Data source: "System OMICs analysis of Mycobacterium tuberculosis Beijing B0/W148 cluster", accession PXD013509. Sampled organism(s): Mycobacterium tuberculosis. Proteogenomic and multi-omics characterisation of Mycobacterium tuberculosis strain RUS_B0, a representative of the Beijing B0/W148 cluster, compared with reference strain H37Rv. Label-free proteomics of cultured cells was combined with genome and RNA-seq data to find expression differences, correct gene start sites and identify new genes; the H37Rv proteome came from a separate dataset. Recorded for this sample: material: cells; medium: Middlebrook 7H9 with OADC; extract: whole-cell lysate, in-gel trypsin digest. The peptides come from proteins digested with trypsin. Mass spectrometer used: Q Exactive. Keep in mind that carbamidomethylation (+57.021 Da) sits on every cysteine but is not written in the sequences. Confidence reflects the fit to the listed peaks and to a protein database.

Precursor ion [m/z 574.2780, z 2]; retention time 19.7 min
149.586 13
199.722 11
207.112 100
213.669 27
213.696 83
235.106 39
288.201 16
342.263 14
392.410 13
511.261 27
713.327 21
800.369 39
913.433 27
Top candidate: SFLSSDGHAAR, 90%
PTMs: none | Monoisotopic mass: 1146.5418 Da | Backbone bonds with an ion: 3 of 10 | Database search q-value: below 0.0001 | Protein match: Siderophore exporter MmpL4 (mmpL4, P9WJV3) | Location: 702-712 | Measured neutral mass: 1146.541 Da
Matched peaks: a2 (207.112), b2 (235.106), y7 (713.327), y8 (800.369), y9 (913.433)